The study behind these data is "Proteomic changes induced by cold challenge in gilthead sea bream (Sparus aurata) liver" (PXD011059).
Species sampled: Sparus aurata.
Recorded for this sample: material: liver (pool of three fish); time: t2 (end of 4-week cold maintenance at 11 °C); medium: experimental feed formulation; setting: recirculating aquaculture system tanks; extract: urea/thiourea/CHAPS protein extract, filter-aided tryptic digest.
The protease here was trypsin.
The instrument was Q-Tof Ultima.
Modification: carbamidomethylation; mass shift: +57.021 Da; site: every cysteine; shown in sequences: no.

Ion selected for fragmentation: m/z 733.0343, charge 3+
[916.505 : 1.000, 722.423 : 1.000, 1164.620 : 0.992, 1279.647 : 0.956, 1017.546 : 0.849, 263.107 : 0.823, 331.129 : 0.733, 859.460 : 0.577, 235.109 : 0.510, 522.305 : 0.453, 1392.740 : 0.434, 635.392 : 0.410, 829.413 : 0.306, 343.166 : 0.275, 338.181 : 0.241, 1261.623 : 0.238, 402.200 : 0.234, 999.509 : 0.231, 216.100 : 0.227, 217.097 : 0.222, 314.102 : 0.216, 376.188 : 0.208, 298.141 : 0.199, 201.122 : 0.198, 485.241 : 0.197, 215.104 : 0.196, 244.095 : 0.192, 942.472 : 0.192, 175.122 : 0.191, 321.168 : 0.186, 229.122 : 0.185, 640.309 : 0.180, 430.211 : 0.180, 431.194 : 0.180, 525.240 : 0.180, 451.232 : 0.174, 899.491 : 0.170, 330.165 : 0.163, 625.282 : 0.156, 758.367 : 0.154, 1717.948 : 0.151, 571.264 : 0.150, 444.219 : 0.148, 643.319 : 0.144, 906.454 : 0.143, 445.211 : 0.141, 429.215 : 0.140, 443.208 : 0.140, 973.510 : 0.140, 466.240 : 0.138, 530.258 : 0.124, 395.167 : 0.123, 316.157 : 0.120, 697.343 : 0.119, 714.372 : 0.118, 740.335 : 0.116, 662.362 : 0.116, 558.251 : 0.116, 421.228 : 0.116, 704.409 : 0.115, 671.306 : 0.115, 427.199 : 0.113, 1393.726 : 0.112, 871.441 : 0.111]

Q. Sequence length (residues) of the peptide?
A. Residues: 19.

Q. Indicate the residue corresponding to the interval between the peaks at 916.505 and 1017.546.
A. A difference of 101.041 is observed; it matches threonine (T), residue mass 101.048.

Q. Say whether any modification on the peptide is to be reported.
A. Negative.

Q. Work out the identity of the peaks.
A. 916.505 y8+, 722.423 y6+, 1164.620 y10+, 1279.647 y11+, 1017.546 y9+, 263.107 b2+, 331.129 int SQD, 859.460 y7+, 235.109 a2+, 522.305 y4+, 1392.740 y12+, 635.392 y5+, 829.413 b15-H2O++, 343.166 int QDV, 338.181 y2+, 1261.623 y11-H2O+, 216.100 int SQ, 376.188 b3+, 201.122 int LS, 215.104 int DV, 244.095 int QD, 175.122 y1+, 229.122 int DL, 899.491 y8-NH3+, 445.211 b4-H2O+, 443.208 int DVID, 421.228 y7-H2O++, 704.409 y6-H2O+, 1393.726 y12+ iso1

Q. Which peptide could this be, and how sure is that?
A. FDLSQDVIDFTGHSLALYR
ID confidence: high

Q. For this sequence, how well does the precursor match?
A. The mass error is -1.8 ppm, as the calculated m/z is 733.0357.